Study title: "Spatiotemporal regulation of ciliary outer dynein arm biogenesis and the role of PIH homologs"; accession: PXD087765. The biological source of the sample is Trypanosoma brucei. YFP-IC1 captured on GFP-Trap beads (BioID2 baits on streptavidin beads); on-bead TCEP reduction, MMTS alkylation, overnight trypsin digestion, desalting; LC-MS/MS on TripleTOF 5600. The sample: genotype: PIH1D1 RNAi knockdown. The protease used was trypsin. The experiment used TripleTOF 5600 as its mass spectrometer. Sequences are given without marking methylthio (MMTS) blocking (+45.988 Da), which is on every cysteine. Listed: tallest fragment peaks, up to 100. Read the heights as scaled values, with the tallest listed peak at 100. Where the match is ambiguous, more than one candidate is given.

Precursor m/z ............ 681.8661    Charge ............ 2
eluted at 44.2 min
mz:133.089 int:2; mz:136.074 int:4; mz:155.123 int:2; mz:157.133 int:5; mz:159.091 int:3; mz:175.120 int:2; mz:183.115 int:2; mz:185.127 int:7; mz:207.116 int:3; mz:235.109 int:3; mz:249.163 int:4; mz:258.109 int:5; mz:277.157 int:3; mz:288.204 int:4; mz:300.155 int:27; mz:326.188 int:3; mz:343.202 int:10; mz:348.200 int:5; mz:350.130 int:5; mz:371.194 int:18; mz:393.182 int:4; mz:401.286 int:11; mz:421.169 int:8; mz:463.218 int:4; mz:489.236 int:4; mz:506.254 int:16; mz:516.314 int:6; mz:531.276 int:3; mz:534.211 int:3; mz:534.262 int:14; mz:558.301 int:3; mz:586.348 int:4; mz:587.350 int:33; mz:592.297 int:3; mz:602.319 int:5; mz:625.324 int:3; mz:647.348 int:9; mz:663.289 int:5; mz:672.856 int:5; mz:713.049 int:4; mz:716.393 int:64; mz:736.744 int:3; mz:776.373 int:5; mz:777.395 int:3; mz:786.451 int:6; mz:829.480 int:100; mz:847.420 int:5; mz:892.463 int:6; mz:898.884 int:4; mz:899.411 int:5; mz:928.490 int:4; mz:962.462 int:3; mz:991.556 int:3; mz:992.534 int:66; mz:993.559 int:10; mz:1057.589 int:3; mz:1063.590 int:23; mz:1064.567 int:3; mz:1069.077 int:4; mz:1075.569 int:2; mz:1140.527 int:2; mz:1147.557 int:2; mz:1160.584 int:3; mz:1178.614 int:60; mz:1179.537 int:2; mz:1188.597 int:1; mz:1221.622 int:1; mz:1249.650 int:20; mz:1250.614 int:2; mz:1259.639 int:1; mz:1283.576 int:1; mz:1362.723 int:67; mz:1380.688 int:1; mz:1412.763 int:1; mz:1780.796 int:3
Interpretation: IADAYLEADILR
Probability: 0.99
Could also be: none close
Modified residues: none
Chemical formula: C61H99N15O20
Error: -1.1 ppm
Matched intensity: 83%
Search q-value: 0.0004
Observed mass: 1361.718 Da
Order taken from the database: none
Matched peaks: 136.074 = Y immonium; 157.133 = a2; 175.120 = y1; 185.127 = b2; 207.116 = int(AY-28); 235.109 = int(AY); 249.163 = int(YL-28); 258.109 = int(ADA); 277.157 = int(YL); 288.204 = y2; 300.155 = b3; 343.202 = a4; 350.130 = int(DAY); 371.194 = b4; 401.286 = y3; 421.169 = int(ADAY); 463.218 = int(DAYL); 506.254 = a5; 516.314 = y4; 534.262 = b5; 587.350 = y5; 625.324 = y11^2+; 647.348 = b6; 672.856 = p-18^2+; 716.393 = y6; 776.373 = b7; 829.480 = y7; 847.420 = b8; 962.462 = b9; 992.534 = y8; 1063.590 = y9; 1160.584 = y10-18; 1178.614 = y10; 1188.597 = b11; 1249.650 = y11; 1362.723 = p